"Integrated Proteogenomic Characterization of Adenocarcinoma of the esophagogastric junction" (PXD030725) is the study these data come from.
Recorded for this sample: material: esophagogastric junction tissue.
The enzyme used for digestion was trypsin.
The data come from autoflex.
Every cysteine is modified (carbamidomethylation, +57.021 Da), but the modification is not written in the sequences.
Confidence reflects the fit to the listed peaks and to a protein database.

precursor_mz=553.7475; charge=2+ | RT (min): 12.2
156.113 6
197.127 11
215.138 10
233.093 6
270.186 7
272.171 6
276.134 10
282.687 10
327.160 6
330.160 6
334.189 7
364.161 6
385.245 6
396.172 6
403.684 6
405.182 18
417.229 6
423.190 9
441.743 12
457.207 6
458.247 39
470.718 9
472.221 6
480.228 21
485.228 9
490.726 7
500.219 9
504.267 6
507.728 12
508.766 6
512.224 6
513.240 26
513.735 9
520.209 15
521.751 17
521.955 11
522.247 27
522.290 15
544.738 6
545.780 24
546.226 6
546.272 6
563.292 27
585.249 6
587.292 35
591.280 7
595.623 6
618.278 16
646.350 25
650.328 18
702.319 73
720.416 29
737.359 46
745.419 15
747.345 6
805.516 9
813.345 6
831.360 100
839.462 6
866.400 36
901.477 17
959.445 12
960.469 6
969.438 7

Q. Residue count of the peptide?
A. 8 residues in total.

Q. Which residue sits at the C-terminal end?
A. R, that is, arginine.

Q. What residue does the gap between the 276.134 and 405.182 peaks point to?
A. The two peaks differ by 129.048; this matches glutamate (E), residue mass 129.043.

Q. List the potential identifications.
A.
1. M(ox)KEDEPWR (confident)

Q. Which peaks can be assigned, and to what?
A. 276.134: b2 | 405.182: b3 | 458.247: y3 | 480.228: y7++ | 520.209: b4 | 521.751: precursor-CH4SO++ | 544.738: precursor-H2O++ | 585.249: b5-CH4SO | 587.292: y4 | 702.319: y5 | 813.345: y6-H2O | 831.360: y6 | 959.445: y7

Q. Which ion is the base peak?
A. m/z 831.360, ion y6, the last 6 residues (EDEPWR), charge 1+.

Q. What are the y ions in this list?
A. y3, y4, y5, y6 and y7.